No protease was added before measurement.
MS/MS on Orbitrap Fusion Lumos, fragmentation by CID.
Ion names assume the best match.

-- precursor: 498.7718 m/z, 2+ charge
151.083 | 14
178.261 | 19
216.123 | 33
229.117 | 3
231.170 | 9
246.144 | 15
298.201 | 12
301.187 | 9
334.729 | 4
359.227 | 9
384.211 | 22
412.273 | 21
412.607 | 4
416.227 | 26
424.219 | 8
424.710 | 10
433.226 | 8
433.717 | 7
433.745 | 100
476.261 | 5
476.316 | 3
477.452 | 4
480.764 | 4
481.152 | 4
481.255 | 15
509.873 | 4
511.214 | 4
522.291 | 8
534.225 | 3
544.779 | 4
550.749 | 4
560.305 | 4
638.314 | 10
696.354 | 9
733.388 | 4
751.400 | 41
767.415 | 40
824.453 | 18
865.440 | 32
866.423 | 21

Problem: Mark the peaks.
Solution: 246.14 -> y2 | 359.23 -> y3 | 522.29 -> y4 | 696.35 -> y6 | 824.45 -> y7 | 301.19 -> b3 | 638.31 -> b6 | 751.40 -> b7 | 865.44 -> b8 | 433.23 -> b8²⁺ | 229.12 -> y2-NH3 | 733.39 -> b7-H2O | 424.22 -> b8-H2O²⁺ | 424.71 -> b8-NH3²⁺

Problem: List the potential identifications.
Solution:
1. ATKSSYLNI (0.99)

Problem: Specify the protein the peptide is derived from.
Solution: ATP-dependent 6-phosphofructokinase, muscle type (PFKM, P08237), residues 150 to 158.

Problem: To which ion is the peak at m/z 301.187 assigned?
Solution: m/z 301.187 represents b3, namely the first 3 residues (ATK), charge 1+.

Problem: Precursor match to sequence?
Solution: The calculated m/z comes out at 498.7717, for an error of +0.3 ppm.